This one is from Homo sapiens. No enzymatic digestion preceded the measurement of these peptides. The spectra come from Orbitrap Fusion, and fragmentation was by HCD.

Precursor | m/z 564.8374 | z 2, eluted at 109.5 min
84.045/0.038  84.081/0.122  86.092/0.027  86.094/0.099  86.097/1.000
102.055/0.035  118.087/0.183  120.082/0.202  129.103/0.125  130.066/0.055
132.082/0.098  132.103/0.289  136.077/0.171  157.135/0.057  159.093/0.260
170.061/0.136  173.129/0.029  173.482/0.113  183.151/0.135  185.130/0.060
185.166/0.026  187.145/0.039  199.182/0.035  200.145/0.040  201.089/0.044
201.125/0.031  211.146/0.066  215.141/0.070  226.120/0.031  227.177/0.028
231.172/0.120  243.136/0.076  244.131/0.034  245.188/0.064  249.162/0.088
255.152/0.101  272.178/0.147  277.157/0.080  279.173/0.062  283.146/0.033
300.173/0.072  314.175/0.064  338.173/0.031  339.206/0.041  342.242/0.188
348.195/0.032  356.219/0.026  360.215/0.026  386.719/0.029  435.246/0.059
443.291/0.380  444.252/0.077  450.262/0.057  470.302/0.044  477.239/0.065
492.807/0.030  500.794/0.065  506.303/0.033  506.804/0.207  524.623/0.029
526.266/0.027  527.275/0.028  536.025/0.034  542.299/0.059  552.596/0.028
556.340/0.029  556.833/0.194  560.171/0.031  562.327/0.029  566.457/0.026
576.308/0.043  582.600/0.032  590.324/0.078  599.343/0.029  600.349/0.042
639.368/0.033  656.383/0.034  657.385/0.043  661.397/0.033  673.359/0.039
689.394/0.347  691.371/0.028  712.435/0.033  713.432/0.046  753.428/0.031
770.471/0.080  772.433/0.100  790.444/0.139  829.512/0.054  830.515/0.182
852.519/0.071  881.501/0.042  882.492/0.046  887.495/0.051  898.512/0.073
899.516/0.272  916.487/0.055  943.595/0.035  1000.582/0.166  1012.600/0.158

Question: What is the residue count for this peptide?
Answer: It contains 9 residues.

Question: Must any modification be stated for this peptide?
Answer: No modifications to list.

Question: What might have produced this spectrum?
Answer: WLDKILELV
Confidence: probable, 95%
Runners-up: none found

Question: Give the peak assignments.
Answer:
immonium E-H2O 84.045
immonium K-NH3 84.081
immonium L/I 86.097
immonium E 102.055
y1 118.087
immonium W 159.093
y2 231.172
a2 272.178
b2 300.173
internal-ILE 356.219
y3 360.215
internal-LDKI 470.302
b8^2 506.303
b4-NH3 526.266
b5 656.383
y7 829.512
b7 898.512

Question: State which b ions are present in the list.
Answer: b2, b5, b7 and b8.

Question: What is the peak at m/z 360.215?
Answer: The identity of the m/z 360.215 peak is y3: the last 3 residues (ELV), charge 1+.